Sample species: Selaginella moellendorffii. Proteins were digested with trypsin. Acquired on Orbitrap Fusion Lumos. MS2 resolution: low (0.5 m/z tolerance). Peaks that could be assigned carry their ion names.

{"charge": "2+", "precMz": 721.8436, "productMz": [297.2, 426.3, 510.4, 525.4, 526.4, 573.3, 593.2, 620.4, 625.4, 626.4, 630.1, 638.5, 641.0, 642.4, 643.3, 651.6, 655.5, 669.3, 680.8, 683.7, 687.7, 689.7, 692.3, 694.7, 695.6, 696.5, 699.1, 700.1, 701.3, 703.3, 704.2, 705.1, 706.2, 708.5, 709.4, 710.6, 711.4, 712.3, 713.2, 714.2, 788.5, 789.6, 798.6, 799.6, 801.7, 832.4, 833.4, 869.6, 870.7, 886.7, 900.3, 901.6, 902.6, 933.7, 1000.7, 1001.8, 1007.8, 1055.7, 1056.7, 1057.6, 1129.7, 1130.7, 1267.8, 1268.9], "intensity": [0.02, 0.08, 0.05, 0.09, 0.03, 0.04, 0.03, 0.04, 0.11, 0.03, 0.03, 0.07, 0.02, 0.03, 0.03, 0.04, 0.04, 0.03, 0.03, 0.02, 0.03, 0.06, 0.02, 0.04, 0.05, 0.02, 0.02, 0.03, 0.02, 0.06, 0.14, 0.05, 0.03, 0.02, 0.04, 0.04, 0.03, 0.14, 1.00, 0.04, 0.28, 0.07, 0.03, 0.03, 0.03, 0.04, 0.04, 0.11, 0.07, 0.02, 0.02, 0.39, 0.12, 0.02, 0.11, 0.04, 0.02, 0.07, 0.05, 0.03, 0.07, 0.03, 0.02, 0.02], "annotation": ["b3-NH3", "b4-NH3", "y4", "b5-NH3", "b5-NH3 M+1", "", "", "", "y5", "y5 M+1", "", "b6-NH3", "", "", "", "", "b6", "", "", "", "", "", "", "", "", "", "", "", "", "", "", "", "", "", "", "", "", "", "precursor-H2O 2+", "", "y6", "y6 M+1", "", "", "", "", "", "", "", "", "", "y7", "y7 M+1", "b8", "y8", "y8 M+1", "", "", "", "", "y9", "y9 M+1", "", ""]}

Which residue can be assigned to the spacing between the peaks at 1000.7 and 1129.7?
Observed 129.0, residue mass 129.0, matched to glutamate (E).

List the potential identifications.
  QGQEVLYDYAEK: 99%